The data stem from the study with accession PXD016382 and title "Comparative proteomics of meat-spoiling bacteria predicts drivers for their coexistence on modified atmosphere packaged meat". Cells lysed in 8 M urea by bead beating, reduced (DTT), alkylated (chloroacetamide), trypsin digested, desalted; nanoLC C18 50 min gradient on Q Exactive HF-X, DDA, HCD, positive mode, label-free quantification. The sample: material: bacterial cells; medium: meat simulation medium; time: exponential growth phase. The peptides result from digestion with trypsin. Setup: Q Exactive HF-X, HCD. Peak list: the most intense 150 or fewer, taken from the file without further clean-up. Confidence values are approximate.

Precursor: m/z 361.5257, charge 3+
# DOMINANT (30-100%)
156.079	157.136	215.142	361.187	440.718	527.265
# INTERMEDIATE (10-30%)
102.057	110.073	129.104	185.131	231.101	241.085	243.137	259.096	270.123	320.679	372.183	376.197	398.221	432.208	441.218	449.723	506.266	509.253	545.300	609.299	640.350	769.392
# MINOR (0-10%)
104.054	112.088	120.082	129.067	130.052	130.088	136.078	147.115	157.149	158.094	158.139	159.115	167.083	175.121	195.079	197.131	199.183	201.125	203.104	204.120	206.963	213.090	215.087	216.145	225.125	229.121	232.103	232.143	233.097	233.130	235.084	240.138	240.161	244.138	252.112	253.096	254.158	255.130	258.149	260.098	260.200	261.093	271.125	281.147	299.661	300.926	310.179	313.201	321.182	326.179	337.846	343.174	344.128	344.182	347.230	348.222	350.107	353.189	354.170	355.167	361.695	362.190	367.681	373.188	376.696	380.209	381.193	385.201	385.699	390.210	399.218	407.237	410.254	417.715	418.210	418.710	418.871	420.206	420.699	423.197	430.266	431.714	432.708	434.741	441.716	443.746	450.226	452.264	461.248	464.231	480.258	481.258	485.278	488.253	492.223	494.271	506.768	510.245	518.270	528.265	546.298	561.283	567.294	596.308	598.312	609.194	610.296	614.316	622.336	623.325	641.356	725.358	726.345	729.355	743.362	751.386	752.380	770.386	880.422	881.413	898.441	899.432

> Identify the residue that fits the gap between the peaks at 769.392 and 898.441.
For a gap of 129.049, the match is glutamate (E), with residue mass 129.043.

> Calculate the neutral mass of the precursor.
1081.555 Da, calculated as (m/z − 1.00728) × 3.

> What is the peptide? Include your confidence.
ALEEIEKNH [99%]

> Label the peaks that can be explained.
157.136 [a2]; 440.718 [y7-H2O²⁺]; 156.079 [y1]; 215.142 [int(LE-CO)]; 527.265 [y4]; 243.137 [int(LE)]; 441.218 [y7-H2O²⁺ 13C]; 231.101 [int(EE-CO)]; 640.350 [y5]; 110.073 [H immonium]; 270.123 [y2]; 259.096 [int(EE)]; 449.723 [y7²⁺]; 398.221 [y3]; 376.197 [y6-H2O²⁺]; 769.392 [y6]; 102.057 [E immonium]; 241.085 [int(EE-H2O)]; 506.266 [y8²⁺]; 185.131 [b2]; 509.253 [y4-H2O]; 372.183 [int(LEE)]; 320.679 [y5²⁺]; 385.201 [y6²⁺]; 240.138 [int(EK-H2O)]; 376.696 [y6-H2O²⁺ 13C]; 354.170 [int(LEE-H2O)]; 528.265 [y4 13C]; 158.139 [a2 13C]; 450.226 [y7²⁺ 13C]; 253.096 [y2-NH3]; 381.193 [y3-NH3]; 252.112 [y2-H2O]; 751.386 [y6-H2O]; 898.441 [y7]; 641.356 [y5 13C]; 623.325 [y5-NH3]; 321.182 [y5²⁺ 13C]; 506.768 [y8²⁺ 13C]; 255.130 [y4-H2O²⁺]; 485.278 [int(IEKN)]; 258.149 [int(EK)]; 441.716 [y7-H2O²⁺ 13C2]; 216.145 [int(LE-CO) 13C]; 244.138 [int(LE) 13C]; 232.103 [int(EE-CO) 13C]; 271.125 [y2 13C]; 622.336 [y5-H2O]; 881.413 [y7-NH3]; 380.209 [y3-H2O]; 373.188 [int(LEE) 13C]; 880.422 [y7-H2O]; 337.846 [y8³⁺]; 260.098 [int(EE) 13C]; 225.125 [int(LE-H2O)]